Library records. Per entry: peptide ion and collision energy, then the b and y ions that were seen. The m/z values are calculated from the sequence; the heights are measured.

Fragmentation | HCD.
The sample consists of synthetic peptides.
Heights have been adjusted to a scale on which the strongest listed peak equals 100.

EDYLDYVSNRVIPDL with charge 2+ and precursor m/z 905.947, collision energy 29
m/z 344.182 intensidad 100.0 y3 | m/z 1467.711 intensidad 62.0 b12 | m/z 913.510 intensidad 19.0 y8 | m/z 1290.669 intensidad 17.0 y11 | m/z 408.140 intensidad 13.0 b3 | m/z 1012.579 intensidad 12.0 y9 | m/z 245.077 intensidad 11.0 b2 | m/z 1175.642 intensidad 11.0 y10 | m/z 1354.627 intensidad 11.0 b11 | m/z 247.129 intensidad 7.0 y2
m/z 457.266 intensidad 7.0 y4 | m/z 628.283 intensidad 6.0 b10^2+ | m/z 1403.753 intensidad 5.0 y12 | m/z 636.251 intensidad 4.0 b5 | m/z 1255.559 intensidad 4.0 b10 | m/z 826.478 intensidad 3.0 y7 | m/z 521.224 intensidad 2.0 b4 | m/z 799.314 intensidad 2.0 b6 | m/z 712.435 intensidad 1.0 y6 | m/z 898.383 intensidad 1.0 b7

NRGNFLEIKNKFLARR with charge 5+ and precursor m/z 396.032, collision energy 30
m/z 516.825 intensidad 100.0 y8^2+ | m/z 442.216 intensidad 88.2 b4 | m/z 452.777 intensidad 88.2 y7^2+ | m/z 463.289 intensidad 55.9 y11^3+ | m/z 589.284 intensidad 50.0 b5 | m/z 382.580 intensidad 47.1 y9^3+ | m/z 573.367 intensidad 47.1 y9^2+ | m/z 637.888 intensidad 35.3 y10^2+ | m/z 175.119 intensidad 32.3 y1 | m/z 425.595 intensidad 29.4 y10^3+
m/z 395.756 intensidad 26.5 y6^2+ | m/z 295.146 intensidad 20.6 b5^2+ | m/z 344.886 intensidad 17.7 y8^3+ | m/z 331.708 intensidad 14.7 y5^2+ | m/z 271.151 intensidad 11.8 b2 | m/z 328.173 intensidad 11.8 b3 | m/z 258.174 intensidad 5.9 y4^2+ | m/z 402.257 intensidad 5.9 y3 | m/z 512.312 intensidad 5.9 y12^3+ | m/z 694.430 intensidad 5.9 y11^2+
m/z 515.341 intensidad 2.9 y4

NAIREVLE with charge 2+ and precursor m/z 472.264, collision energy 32
m/z 683.383 intensidad 100.0 b6 | m/z 148.060 intensidad 86.0 y1 | m/z 758.441 intensidad 74.0 y6 | m/z 584.315 intensidad 59.0 b5 | m/z 796.468 intensidad 41.0 b7 | m/z 261.145 intensidad 31.0 y2 | m/z 645.357 intensidad 31.0 y5 | m/z 186.087 intensidad 21.0 b2 | m/z 829.478 intensidad 17.0 y7 | m/z 292.661 intensidad 9.0 b5^2+
m/z 455.272 intensidad 8.0 b4 | m/z 299.171 intensidad 7.0 b3 | m/z 342.195 intensidad 2.0 b6^2+

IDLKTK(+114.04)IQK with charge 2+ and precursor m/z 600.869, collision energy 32
m/z 486.814 intensidad 100.0 y7^2+ | m/z 731.441 intensidad 96.0 y5 | m/z 544.327 intensidad 58.0 y8^2+ | m/z 859.536 intensidad 51.0 y6 | m/z 229.118 intensidad 40.0 b2 | m/z 430.272 intensidad 35.0 y6^2+ | m/z 972.620 intensidad 30.0 y7 | m/z 147.113 intensidad 29.0 y1 | m/z 1087.647 intensidad 26.0 y8 | m/z 630.393 intensidad 21.0 y4
m/z 813.483 intensidad 19.0 b6 | m/z 926.567 intensidad 17.0 b7 | m/z 275.171 intensidad 16.0 y2 | m/z 388.255 intensidad 16.0 y3 | m/z 1054.625 intensidad 10.0 b8 | m/z 571.345 intensidad 9.0 b5 | m/z 342.202 intensidad 5.0 b3 | m/z 470.297 intensidad 5.0 b4